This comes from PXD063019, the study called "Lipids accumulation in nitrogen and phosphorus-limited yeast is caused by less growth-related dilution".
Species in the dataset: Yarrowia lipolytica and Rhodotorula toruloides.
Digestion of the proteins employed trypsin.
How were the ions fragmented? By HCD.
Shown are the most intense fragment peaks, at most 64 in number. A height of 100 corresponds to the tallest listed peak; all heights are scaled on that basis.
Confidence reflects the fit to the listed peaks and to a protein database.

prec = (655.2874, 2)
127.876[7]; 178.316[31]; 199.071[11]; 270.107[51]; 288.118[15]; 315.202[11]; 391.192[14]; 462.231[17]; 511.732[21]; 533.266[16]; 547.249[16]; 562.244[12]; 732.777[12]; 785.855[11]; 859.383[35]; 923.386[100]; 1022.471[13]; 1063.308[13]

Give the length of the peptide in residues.
Length: 13 residues.

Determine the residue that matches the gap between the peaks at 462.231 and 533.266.
The step is 71.035; alanine (A) has residue mass 71.037 and matches it.

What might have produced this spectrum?
  DTAVGDM[Oxidation]AAASER | very strong

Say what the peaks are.
y3 = 391.192; y4 = 462.231; y5 = 533.266; y9 = 923.386; y10^2 = 511.732; y11^2 = 547.249; b3 = 288.118; y9-CH4SO = 859.383; b2-H2O = 199.071; b3-H2O = 270.107

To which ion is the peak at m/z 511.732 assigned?
Peak at m/z 511.732, assigned y10^2: the last 10 residues (VGDMAAASER), charge 2+.

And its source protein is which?
BY PROTMAP: gi|472587984|gb|EMS25480.1| Exocyst complex, component Exoc1 [Rhodosporidium toruloides NP11] gi|647401513|emb|CDR47803.1| RHTO0S15e02168g1_1 [Rhodosporidium toruloides] (FGENESH: predicted gene_7.444, A0A0K3CGY4, Rhodotorula toruloides), residues 595 to 607 (not unique: other genes encoding it, 2).